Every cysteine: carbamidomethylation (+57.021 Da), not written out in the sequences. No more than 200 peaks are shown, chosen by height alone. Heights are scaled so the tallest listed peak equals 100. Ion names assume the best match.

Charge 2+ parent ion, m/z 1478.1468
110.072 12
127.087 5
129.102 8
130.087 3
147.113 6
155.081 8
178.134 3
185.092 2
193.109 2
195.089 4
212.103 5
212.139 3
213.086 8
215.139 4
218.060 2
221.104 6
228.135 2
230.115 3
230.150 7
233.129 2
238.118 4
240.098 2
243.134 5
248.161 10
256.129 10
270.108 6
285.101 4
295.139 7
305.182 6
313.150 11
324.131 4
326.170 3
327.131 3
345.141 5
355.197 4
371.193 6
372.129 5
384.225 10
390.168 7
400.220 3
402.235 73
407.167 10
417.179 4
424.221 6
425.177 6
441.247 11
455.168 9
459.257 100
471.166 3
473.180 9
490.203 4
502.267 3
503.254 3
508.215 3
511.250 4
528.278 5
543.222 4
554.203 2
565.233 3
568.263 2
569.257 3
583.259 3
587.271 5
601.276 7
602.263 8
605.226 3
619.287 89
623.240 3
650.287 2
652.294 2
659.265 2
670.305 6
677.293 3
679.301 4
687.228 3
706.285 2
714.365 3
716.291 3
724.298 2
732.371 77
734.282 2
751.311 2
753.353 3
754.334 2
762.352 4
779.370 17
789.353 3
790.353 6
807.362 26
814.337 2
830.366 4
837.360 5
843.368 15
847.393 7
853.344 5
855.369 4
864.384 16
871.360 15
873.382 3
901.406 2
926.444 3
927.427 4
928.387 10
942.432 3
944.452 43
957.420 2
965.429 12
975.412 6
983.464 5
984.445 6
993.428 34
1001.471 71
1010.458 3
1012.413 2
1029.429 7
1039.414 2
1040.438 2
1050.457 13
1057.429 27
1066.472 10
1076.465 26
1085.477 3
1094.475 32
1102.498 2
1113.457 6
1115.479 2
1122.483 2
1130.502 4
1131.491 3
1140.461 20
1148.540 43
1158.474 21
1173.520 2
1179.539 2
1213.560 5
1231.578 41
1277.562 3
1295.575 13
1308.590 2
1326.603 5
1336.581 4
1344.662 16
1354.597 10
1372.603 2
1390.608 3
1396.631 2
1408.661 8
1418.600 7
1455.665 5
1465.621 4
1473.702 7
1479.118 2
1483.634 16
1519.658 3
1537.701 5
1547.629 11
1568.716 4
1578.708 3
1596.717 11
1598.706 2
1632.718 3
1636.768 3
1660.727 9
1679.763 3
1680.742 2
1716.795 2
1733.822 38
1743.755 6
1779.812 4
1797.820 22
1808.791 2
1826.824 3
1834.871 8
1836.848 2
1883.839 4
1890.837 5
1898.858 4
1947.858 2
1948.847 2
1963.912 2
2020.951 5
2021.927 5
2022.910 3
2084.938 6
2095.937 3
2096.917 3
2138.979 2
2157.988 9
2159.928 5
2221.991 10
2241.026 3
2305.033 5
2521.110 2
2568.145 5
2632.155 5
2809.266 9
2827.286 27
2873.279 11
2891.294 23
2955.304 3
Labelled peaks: 147.113 [y1 +K]; 248.161 [y2 +T]; 305.182 [y3 +G]; 402.235 [y4 +P]; 459.257 [y5 +G]; 619.287 [y6 +C]; 732.371 [y7 +I]; 847.393 [y8 +D]; 944.452 [y9 +P]; 1001.471 [y10 +G]; 1148.540 [y11 +F]; 1295.575 [y12 +M(ox)]; 1408.661 [y13 +I]; 1537.701 [y14 +E]; 1797.820 [y16 +PY]; 1898.858 [y17 +T]; 2084.938 [y19 +GE]; 2221.991 [y20 +H]; 243.134 [b2 +LE]; 371.193 [b3 +Q]; 587.271 [b5 +TD]; 871.360 [b7 +M(ox)H]; 928.387 [b8 +G]; 1057.429 [b9 +E]; 1158.474 [b10 +T]; 1418.600 [b12 +PY]; 1547.629 [b13 +E]; 1660.727 [b14 +I]; 129.102 [y1-18]; 130.087 [y1-17]; 230.150 [y2-18]; 384.225 [y4-18]; 441.247 [y5-18]; 601.276 [y6-18]; 602.263 [y6-17]; 714.365 [y7-18]; 830.366 [y8-17]; 926.444 [y9-18]; 927.427 [y9-17]; 983.464 [y10-18]; 984.445 [y10-17]; 1231.578 [y12-64]; 1277.562 [y12-18]; 1344.662 [y13-64]; 1473.702 [y14-64]; 1636.768 [y15-64]; 1733.822 [y16-64]; 1779.812 [y16-18]; 1834.871 [y17-64]; 1963.912 [y18-64]; 2157.988 [y20-64]; 1102.498 [y20-18^2]; 2305.033 [y21-64]; 2521.110 [y23-64]; 569.257 [b5-18]; 670.305 [b6-64]; 716.291 [b6-18]; 807.362 [b7-64]; 853.344 [b7-18]; 864.384 [b8-64]; 993.428 [b9-64]; 1039.414 [b9-18]; 1094.475 [b10-64]; 1140.461 [b10-18]; 1354.597 [b12-64]; 1483.634 [b13-64]; 1596.717 [b14-64]; 1743.755 [b15-64]; 2159.928 [b19-64]; 215.139 [a2]; 843.368 [a7]; 1029.429 [a9]; 1632.718 [a14]; 2955.304 [parent]; 127.087 [int(GP-28)]; 155.081 [int(GP)]; 185.092 [int(PD-28)]; 195.089 [int(HG)]; 212.103 [int(GPG)]; 213.086 [int(PD)]; 218.060 [int(CG)]; 230.115 [int(QT)]; 238.118 [int(PGT-18)]; 256.129 [int(PGT)]; 270.108 [int(GPD)]; 285.101 [int(M(ox)H)]; 313.150 [int(GPGT)]; 324.131 [int(HGE)]; 326.170 [int(PDI)]; 327.131 [int(QTD-18)]; 345.141 [int(QTD)]; 390.168 [int(PYE)]; 417.179 [int(FGPD)]; 425.177 [int(HGET)]; 471.166 [int(M(ox)HGE)]; 503.254 [int(PYEI)]; 543.222 [int(PDICG)]; 650.287 [int(PYEIM(ox))]; 110.072 [immonium H]
Leading candidate: LEQTDM(ox)HGETPYEIM(ox)FGPDICGPGTK, 99%
PTMs: oxidation on M6 and oxidation on M15
Formula: C126H191N31O45S3
Theoretical neutral mass: 2954.2772 Da
Precursor error: +0.6 ppm
Explained intensity: 74%
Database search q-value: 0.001
Protein's organism: Spodoptera frugiperda
Precursor neutral mass: 2954.279 Da

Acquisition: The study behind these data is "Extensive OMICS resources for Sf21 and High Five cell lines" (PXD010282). The study's record names Spodoptera frugiperda and Trichoplusia ni. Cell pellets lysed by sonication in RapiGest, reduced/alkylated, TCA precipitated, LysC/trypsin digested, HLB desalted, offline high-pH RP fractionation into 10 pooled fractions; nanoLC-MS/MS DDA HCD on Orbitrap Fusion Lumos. Experimental condition: strain: Sf21; material: cells; extract: tryptic peptides, high pH reversed-phase prefractionated; method: MaxQuant Andromeda peak list, HCD FTMS. Protease: trypsin. These are deconvoluted peaks, so an ion of higher charge, the precursor included, can appear at its 1+ m/z.